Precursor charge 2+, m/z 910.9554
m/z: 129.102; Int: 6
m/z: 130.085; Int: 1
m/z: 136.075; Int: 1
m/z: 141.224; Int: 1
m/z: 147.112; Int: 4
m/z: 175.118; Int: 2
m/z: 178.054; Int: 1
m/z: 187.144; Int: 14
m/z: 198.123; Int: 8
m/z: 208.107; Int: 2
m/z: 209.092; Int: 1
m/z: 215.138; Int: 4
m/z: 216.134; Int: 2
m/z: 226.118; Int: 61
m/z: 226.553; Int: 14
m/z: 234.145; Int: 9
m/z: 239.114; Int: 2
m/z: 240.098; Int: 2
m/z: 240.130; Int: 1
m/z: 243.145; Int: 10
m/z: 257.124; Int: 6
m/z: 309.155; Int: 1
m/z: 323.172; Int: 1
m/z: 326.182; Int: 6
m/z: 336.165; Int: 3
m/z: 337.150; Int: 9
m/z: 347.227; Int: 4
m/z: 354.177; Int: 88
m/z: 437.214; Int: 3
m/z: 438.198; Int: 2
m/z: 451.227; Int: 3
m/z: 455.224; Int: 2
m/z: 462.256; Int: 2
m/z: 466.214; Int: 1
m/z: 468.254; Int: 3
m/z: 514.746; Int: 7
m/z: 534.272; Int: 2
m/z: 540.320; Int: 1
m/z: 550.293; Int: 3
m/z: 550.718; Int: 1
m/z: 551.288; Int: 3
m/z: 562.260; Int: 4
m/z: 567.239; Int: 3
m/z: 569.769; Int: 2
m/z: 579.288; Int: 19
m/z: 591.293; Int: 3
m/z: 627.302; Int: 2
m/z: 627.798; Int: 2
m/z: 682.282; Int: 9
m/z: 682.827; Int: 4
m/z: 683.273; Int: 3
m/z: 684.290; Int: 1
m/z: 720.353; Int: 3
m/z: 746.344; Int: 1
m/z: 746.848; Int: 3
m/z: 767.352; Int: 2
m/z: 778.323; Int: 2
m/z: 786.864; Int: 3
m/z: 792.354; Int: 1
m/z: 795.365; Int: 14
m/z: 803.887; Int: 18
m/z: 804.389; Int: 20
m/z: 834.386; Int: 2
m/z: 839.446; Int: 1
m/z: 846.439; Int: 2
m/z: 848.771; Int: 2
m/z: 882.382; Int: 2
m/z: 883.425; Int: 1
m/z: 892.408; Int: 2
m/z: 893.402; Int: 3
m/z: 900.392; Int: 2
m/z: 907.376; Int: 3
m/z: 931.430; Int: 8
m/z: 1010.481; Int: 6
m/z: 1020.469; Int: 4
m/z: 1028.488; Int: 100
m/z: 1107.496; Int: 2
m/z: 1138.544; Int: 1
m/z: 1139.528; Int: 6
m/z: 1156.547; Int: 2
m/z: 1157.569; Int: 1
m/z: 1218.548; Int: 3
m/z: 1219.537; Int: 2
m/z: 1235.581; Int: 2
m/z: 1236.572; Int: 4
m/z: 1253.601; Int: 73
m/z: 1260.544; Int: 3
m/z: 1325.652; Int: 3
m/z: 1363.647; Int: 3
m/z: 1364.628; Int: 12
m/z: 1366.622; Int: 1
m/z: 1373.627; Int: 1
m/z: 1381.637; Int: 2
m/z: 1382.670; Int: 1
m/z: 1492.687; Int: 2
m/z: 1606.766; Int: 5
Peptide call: TIPQQPQPPNEEDISK - high
Modifications: none
Molecular formula: C78H125N21O29
Monoisotopic mass: 1819.8952 Da
Error: +0.6 ppm
Explained intensity: 81%
Cleavages seen: 12 of 15
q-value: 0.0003
Taxon: Fervidobacterium pennivorans
Neutral mass: 1819.896 Da
Residues whose order the peaks leave open: T1-I2, P3-Q4, N10-E11
What each peak is: 1028.488 y9+, 354.177 int. PQQ, 1253.601 y11+, 226.118 int. PQ, 804.389 y14++ iso1, 579.288 int. PQQPQ, 803.887 y14++, 795.365 y14-NH3++, 187.144 a2+, 1364.628 y12-NH3+, 234.145 y2+, 931.430 y8+, 198.123 int. PQ-CO, 514.746 y9++, 1139.528 y10-NH3+, 257.124 int. QQ, 1010.481 y9-H2O+, 129.102 y1-H2O+, 1606.766 y14+, 215.138 b2+, 147.112 y1+, 347.227 y3+, 1236.572 y11-NH3+, 682.827 y12-NH3++, 591.293 y5+, 1363.647 y12-H2O+, 550.293 b5-H2O+, 567.239 int. PPNEE, 551.288 b5-NH3+, 451.227 int. PQQP, 746.848 y13-NH3++, 437.214 int. QPPN, 1381.637 y12+, 462.256 y4+, 627.798 y11++ iso1, 1492.687 y13-NH3+, 1156.547 y10+, 438.198 int. PPNE, 627.302 y11++, 834.386 y7+, 1235.581 y11-H2O+, 216.134 y2-H2O+, 569.769 y10-H2O++, 746.344 y13-H2O++, 1138.544 y10-H2O+, 323.172 int. PQP, 309.155 int. PPN, 130.085 y1-NH3+, 466.214 y8++

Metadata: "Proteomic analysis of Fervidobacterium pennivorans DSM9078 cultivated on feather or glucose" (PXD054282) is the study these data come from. Species sampled: Fervidobacterium pennivorans DSM 9078. Sample conditions: strain: DSM 9078; genome: CP003260. Digestion protease: trypsin. Analysis was carried out on Orbitrap Exploris 480.